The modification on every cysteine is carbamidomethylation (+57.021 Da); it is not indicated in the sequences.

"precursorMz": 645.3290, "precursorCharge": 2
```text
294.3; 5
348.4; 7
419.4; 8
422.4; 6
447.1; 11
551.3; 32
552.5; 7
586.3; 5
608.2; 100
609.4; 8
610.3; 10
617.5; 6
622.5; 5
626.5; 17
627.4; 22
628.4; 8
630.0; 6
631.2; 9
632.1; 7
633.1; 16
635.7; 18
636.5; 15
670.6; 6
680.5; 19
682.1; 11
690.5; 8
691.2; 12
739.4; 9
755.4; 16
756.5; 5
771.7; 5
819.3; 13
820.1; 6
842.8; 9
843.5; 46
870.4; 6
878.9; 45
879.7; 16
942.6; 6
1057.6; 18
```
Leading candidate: MTDVYEGSLIR[Label:13C(6)]
Reliability: 0.99
PTMs: a heavy SILAC label on R11; Chemical formula: C49[13C]6H90N14O19S; Error: +0.4 ppm; Cleavages seen: 6 of 10; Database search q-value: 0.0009; From protein: ATP-dependent RNA helicase DOB1 (MTR4, P47047); Location: 1016-1026; Organism: Saccharomyces cerevisiae; Measured neutral mass: 1288.643 Da
Assigned peaks:
  843.5 y7
  551.3 y5
  680.5 y6
  1057.6 y9
  636.5 prec-H2O++
  447.1 b4
  610.3 b5
  739.4 b6
  552.5 y5 isotope
  422.4 y7++
  942.6 y8
  294.3 y2

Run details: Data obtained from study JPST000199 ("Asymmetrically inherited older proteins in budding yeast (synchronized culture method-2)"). Species of origin: Saccharomyces cerevisiae. Experimental condition: run type: fraction series; material: daughter cells; time: one synchronized cell cycle from virgin G1 cells; fraction: 4. Proteolysis was carried out with trypsin. Data acquired on LTQ Orbitrap. Fragment masses are of low resolution, good to about 0.5 m/z.